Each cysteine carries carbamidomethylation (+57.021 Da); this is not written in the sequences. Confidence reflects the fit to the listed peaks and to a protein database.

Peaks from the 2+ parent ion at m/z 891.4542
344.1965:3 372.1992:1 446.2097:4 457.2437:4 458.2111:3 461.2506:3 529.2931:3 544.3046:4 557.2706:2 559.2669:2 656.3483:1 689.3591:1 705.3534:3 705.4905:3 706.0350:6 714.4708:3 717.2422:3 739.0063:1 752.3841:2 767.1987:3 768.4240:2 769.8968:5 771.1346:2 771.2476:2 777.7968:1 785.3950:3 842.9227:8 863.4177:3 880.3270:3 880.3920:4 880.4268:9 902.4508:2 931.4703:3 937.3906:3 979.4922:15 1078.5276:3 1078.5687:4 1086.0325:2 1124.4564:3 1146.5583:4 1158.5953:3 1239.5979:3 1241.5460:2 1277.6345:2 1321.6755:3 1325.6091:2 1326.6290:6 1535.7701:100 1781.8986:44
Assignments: 461.2506 y4, 752.3841 y6 +QY, 880.4268 y7 +Q, 979.4922 y8 +V, 1078.5687 y9 +V, 1325.6091 y11 +SC, 1535.7701 y13 +PL, 344.1965 b3 +VFP, 544.3046 b5 +LS, 1158.5953 b10, 1321.6755 b11 +Y, 863.4177 y7-NH3, 785.3950 b7-H2O, 1781.8986 p, 446.2097 SCVV internal, 557.2706 PLSCV internal
Best match: VFPLSCVVQQYAWGK
Estimated confidence: confident
Mods: only the fixed ones | Formula: C84H124N20O21S | Error: -1.8 ppm | Matched intensity: 67% | Bonds covered: 10 of 14 | From protein: Mannose-6-phosphate isomerase (Mpi, Q924M7) | Residues: 6-20 | Neutral mass: 1780.894 Da

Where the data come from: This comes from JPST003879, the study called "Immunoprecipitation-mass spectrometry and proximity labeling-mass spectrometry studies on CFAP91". The specimen is from Mus musculus. The study asks which proteins interact with or lie close to the radial spoke 3 protein CFAP91 in mouse testis and sperm. Testis lysates from wild-type mice and from Cfap91 knockout mice rescued with a CFAP91-BioID2-3xFLAG transgene were immunoprecipitated with anti-FLAG. Sperm from the same genotypes were biotin-labelled and streptavidin pull-downs were analysed by LC-MS/MS. Experimental condition: method: nanoLC-MS/MS, timsTOF Pro. enzyme=trypsin.